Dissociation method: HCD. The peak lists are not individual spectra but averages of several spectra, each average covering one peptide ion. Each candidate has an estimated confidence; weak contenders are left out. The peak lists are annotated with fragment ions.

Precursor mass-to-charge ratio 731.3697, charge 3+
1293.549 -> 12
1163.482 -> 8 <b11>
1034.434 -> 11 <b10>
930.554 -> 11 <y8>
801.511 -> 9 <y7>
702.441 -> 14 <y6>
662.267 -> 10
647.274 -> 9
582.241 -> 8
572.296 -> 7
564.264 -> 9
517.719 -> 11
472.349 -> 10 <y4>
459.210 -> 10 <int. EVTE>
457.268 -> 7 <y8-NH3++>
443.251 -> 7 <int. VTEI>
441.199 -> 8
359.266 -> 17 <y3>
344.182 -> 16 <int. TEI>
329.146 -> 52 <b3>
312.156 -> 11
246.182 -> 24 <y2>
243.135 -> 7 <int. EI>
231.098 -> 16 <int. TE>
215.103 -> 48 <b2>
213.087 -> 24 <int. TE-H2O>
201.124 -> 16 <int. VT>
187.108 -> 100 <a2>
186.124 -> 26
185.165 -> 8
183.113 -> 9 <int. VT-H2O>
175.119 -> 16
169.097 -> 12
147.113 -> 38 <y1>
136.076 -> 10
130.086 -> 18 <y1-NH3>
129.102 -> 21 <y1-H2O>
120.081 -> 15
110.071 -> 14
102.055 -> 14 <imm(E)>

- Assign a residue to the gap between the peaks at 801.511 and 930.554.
  Peak-to-peak difference 129.043; matches glutamate (E), residue mass 129.043.

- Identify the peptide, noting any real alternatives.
  DVNVPDIGSDEVEVTEILVK with a sodium ion in place of a proton (+21.982 Da) (unlocalised) [0.99]